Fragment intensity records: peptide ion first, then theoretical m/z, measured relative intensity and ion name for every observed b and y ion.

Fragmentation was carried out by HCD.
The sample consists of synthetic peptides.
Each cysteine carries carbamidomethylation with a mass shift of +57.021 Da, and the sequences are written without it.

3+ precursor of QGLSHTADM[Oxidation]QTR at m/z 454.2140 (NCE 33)
404.225;999 <y3> / 276.167;731 <y2> / 666.288;580 <y5> / 551.261;543 <y4>
175.119;526 <y1> / 838.372;429 <y7> / 737.325;417 <y6> / 479.208;266 <b9++>
488.219;245 <y8++> / 531.735;202 <y9++> / 616.788;181 <y11++> / 588.277;84 <y10++>
276.134;83 <y4++> / 262.135;75 <b5++> / 186.087;65 <b2> / 419.690;49 <y7++>
333.647;47 <y5++> / 695.347;35 <b7>

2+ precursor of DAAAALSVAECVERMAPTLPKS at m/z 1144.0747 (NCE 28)
331.198;999 <y3> / 642.382;711 <y6> / 400.183;350 <b5> / 1086.561;265 <y21++>
722.348;243 <b14++> / 823.387;210 <b16++> / 600.299;168 <b7> / 787.869;148 <b15++>
513.267;143 <b6> / 444.282;125 <y4> / 944.487;120 <y17++> / 329.146;119 <b4>
258.108;113 <b3> / 1000.561;96 <y9> / 844.460;95 <y8> / 1388.703;94 <y12>
1051.043;87 <y20++> / 713.419;86 <y7> / 1645.767;82 <b16> / 980.006;77 <y18++>
1129.603;77 <y10> / 1015.524;68 <y19++>

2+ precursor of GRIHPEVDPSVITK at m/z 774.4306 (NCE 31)
904.464;999 <b8> / 644.398;669 <y6> / 248.160;435 <y2> / 544.778;235 <b10++>
361.245;221 <y3> / 1187.617;207 <b11> / 594.312;204 <b11++> / 464.273;197 <b4>
1300.701;162 <b12> / 452.735;143 <b8++> / 147.113;130 <y1> / 650.854;105 <b12++>
789.437;75 <b7> / 690.368;74 <b6> / 701.378;74 <b13++> / 1084.589;59 <y10>
1088.548;58 <b10> / 501.262;49 <b9++> / 759.425;34 <y7> / 460.313;33 <y4>
214.130;32 <b2> / 1401.749;24 <b13> / 395.222;19 <b7++> / 327.214;18 <b3>
858.493;17 <y8> / 611.327;14 <y11++> / 547.345;8 <y5>

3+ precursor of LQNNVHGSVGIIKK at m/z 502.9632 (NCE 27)
633.370;999 <y12++> / 697.399;341 <y13++> / 242.150;211 <b2> / 801.519;99 <y8>
469.793;72 <y9++> / 938.578;64 <y9> / 147.113;58 <y1> / 576.348;55 <y11++>
558.397;45 <y5> / 275.208;34 <y2> / 519.327;33 <y10++> / 1119.591;33 <b11>
353.685;27 <b6++> / 388.292;26 <y3> / 744.498;20 <y7> / 560.299;20 <b11++>
569.304;16 <b5> / 1006.506;11 <b10> / 657.466;11 <y6> / 503.757;10 <b10++>
382.196;10 <b7++> / 616.841;10 <b12++> / 425.712;9 <b8++>

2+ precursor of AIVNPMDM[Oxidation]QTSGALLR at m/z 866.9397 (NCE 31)
668.323;999 <y12++> / 1335.640;429 <y12> / 185.128;351 <b2> / 1107.546;222 <y10>
284.197;189 <b3> / 725.345;166 <y13++> / 717.425;166 <y7> / 616.378;143 <y6>
992.519;130 <y9> / 845.484;126 <y8> / 1449.682;106 <y13> / 175.119;92 <y1>
1238.587;89 <y11> / 529.346;81 <y5> / 401.287;72 <y3> / 398.240;67 <b4>
288.203;64 <y2> / 619.797;21 <y11++> / 1548.751;20 <y14> / 472.324;19 <y4>
495.293;11 <b5> / 741.360;6 <b7>

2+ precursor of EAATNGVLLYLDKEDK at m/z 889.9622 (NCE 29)
1136.620;999 <y9> / 910.452;762 <y7> / 1023.536;642 <y8> / 747.388;434 <y6>
1292.710;416 <y11> / 201.087;383 <b2> / 519.277;380 <y4> / 1406.753;380 <y12>
634.304;263 <y5> / 754.404;263 <y13++> / 789.922;227 <y14++> / 272.124;210 <b3>
1235.688;208 <y10> / 262.140;166 <y2> / 373.172;146 <b4> / 147.113;124 <y1>
1507.800;97 <y13> / 825.441;95 <y15++> / 756.389;94 <b8> / 391.182;93 <y3>
703.880;78 <y12++> / 487.215;76 <b5> / 643.305;49 <b7> / 869.473;42 <b9>
544.236;41 <b6> / 646.858;38 <y11++> / 1032.536;37 <b10>

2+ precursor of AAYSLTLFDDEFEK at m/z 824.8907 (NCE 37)
929.389;999 <y7> / 1143.520;768 <y9> / 423.224;731 <y3> / 667.293;609 <y5>
782.320;571 <y6> / 1042.473;529 <y8> / 552.266;484 <y4> / 306.145;359 <b3>
143.081;352 <b2> / 276.155;324 <y2> / 147.113;310 <y1> / 1343.637;250 <y11>
393.177;225 <b4> / 1256.604;204 <y10> / 607.309;43 <b6>

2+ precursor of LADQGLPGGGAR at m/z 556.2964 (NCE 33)
514.273;999 <y6> / 684.379;345 <y8> / 927.464;157 <y10> / 185.128;97 <b2>
812.437;96 <y9> / 627.357;76 <y7> / 300.155;76 <b3> / 485.235;55 <b5>
998.501;50 <y11> / 417.220;47 <y5> / 175.119;46 <y1> / 257.640;35 <y6++>
598.320;17 <b6> / 428.214;13 <b4> / 360.199;11 <y4> / 303.178;9 <y3>
406.722;5 <y9++>

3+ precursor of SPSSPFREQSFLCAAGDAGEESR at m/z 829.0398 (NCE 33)
820.343;999 <y8> / 891.380;924 <y9> / 648.295;806 <y6> / 962.417;659 <y10>
1122.448;523 <y11> / 577.258;328 <y5> / 185.092;318 <b2> / 175.119;293 <y1>
763.322;276 <y7> / 1063.982;256 <y19++> / 262.151;233 <y2> / 1250.580;162 <b11>
1363.664;148 <b12> / 391.194;136 <y3> / 1016.480;118 <b9> / 1235.532;116 <y12>
1103.512;110 <b10> / 1107.498;106 <y20++> / 682.336;58 <b12++> / 625.794;51 <b11++>
359.156;50 <b4> / 552.259;50 <b10++> / 272.124;43 <b3>

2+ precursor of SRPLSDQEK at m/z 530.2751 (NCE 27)
656.336;999 <b6> / 913.437;731 <b8> / 816.410;685 <y7> / 147.113;645 <y1>
244.140;411 <b2> / 784.395;408 <b7> / 404.214;346 <y3> / 276.155;188 <y2>
606.273;114 <y5> / 392.701;109 <b7++> / 454.277;98 <b4> / 328.672;80 <b6++>
541.309;77 <b5> / 260.124;72 <y4++> / 408.709;70 <y7++>

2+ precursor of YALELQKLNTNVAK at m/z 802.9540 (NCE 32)
235.108;999 <b2> / 887.531;721 <y8> / 759.436;678 <y7> / 1015.589;628 <y9>
1128.674;628 <y10> / 477.234;574 <b4> / 218.150;567 <y2> / 685.904;557 <y12++>
348.192;443 <b3> / 646.352;441 <y6> / 1257.716;290 <y11> / 147.113;287 <y1>
629.362;276 <y11++> / 721.422;260 <y13++> / 564.840;194 <y10++> / 959.556;192 <b8>
317.218;176 <y3> / 590.318;175 <b5> / 532.309;166 <y5> / 718.377;164 <b6>
1370.800;145 <y12> / 431.261;136 <y4> / 694.383;115 <b12++> / 1073.599;99 <b9>
1288.690;93 <b11> / 644.848;85 <b11++> / 846.472;77 <b7> / 1387.758;67 <b12>
587.827;60 <b10++> / 1174.647;49 <b10> / 508.298;27 <y9++>

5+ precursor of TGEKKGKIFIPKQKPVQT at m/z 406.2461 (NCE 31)
551.835;999 <b10++> / 495.293;875 <b9++> / 120.066;733 <y1> / 159.076;352 <b2>
421.758;307 <b8++> / 365.216;284 <b7++> / 368.225;123 <b10+++> / 544.309;110 <b5>
528.659;107 <b14+++> / 664.408;106 <b12++> / 600.361;100 <b11++> / 288.119;100 <b3>
485.961;97 <b13+++> / 729.425;96 <b7> / 842.509;93 <b8> / 1102.662;85 <b10>
728.438;73 <b13++> / 463.277;65 <y8++> / 601.330;60 <b6> / 561.010;54 <b15+++>
989.578;48 <b9> / 742.453;45 <y13++> / 330.531;43 <b9+++> / 414.751;38 <y7++>
248.124;30 <y2>

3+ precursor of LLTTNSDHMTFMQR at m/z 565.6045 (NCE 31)
734.819;999 <y12++> / 684.295;288 <y11++> / 682.334;242 <y5> / 633.771;231 <y10++>
813.375;221 <y6> / 791.361;186 <y13++> / 227.175;168 <b2> / 950.434;143 <y7>
475.720;101 <y7++> / 581.286;99 <y4> / 576.750;89 <y9++> / 1065.460;63 <y8>
175.119;63 <y1> / 434.218;62 <y3> / 1152.492;60 <y9> / 1266.535;51 <y10>
303.178;32 <y2> / 533.234;31 <y8++> / 328.223;17 <b3> / 1367.583;9 <y11>